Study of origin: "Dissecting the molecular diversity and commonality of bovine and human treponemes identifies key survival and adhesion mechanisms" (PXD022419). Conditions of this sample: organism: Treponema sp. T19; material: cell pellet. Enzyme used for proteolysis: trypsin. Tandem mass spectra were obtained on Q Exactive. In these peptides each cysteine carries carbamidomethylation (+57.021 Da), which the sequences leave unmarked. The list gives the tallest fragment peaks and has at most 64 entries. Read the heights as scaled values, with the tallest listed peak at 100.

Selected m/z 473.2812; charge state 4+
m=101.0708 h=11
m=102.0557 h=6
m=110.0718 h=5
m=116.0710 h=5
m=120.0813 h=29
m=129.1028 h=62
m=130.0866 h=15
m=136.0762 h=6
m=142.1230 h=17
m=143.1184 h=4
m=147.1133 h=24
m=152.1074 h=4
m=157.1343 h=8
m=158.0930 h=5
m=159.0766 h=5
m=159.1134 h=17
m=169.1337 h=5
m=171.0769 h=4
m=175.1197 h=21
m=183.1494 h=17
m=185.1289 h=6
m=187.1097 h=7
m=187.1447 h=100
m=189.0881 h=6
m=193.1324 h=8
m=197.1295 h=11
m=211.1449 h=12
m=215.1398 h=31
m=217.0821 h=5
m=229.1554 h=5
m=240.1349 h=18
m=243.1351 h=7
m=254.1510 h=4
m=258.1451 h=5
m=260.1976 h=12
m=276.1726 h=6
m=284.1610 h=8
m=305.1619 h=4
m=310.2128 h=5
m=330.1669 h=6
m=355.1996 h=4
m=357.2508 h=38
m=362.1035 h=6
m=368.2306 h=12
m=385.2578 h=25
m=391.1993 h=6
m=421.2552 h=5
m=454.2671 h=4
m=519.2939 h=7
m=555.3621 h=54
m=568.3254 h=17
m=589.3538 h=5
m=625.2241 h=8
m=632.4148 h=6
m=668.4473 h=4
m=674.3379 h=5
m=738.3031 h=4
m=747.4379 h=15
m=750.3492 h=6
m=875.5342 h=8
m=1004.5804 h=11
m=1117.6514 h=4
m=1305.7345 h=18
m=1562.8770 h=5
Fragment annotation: 102.0557 immonium E | 120.0813 immonium F | 129.1028 y(1)-H2O | 130.0866 y(1)-NH3 | 147.1133 y(1) | 157.1343 int. IA-CO | 159.0766 int. AS | 159.1134 int. SV-CO | 171.0769 int. ST-H2O | 183.1494 int. PL-CO | 185.1289 int. IA | 187.1097 int. SV | 187.1447 a(2) | 189.0881 int. ST | 197.1295 b(2)-H2O | 211.1449 int. PL | 215.1398 b(2) | 240.1349 int. EK-H2O | 243.1351 int. LE | 258.1451 int. EK | 260.1976 y(2) | 276.1726 int. FK | 310.2128 b(3)-H2O | 357.2508 y(3) | 391.1993 int. KDF | 519.2939 int. KDFK | 632.4148 y(5) | 747.4379 y(6) | 875.5342 y(7) | 1004.5804 y(8) | 1305.7345 y(11) | 1562.8770 y(14)
Assignment: ITIASVSTLEKDFKPLK
Confidence in the match: very strong
Modifications: none | Chemical formula: C87H148N20O26 | Theoretical neutral mass: 1889.0874 Da | Precursor error: +4.4 ppm | Intensity explained: 65% | Cleavages seen: 10 of 16 | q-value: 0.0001 | Protein match: Large ribosomal subunit protein uL18 (rplR, A0AA87NSZ9) | Location: 52-68 | Precursor neutral mass: 1889.096 Da | Order taken from the database: I1-T2, A4-V6, S7-L9, F13-K14